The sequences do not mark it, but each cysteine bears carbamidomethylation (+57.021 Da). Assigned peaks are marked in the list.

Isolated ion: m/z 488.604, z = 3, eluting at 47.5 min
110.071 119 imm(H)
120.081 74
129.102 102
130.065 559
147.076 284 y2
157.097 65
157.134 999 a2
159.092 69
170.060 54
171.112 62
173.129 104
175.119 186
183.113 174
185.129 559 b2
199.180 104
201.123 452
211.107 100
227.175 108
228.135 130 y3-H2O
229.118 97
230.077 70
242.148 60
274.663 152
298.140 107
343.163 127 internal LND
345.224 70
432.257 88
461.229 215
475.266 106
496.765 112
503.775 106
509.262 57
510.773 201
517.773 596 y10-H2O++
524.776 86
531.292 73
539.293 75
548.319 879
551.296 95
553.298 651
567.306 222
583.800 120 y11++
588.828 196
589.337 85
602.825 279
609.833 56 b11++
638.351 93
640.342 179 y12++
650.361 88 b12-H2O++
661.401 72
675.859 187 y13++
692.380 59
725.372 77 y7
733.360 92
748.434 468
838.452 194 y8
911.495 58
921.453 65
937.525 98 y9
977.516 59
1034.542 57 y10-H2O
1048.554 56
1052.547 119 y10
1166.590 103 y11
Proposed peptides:
#1 LALNDVLREHGVAG (99%)
Chemical formula: C63H106N20O20
Theoretical neutral mass: 1462.7892 Da
Intensity explained: 36%
Bond coverage: 9 of 13
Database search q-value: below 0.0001
Observed mass: 1462.790 Da
Order taken from the database: R8-G11, A13-G14

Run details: Sample: Frankia alni ACN14a. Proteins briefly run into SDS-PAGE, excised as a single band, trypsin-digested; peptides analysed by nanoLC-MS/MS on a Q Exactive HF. Sample conditions: strain: ACN14a. Protease: trypsin.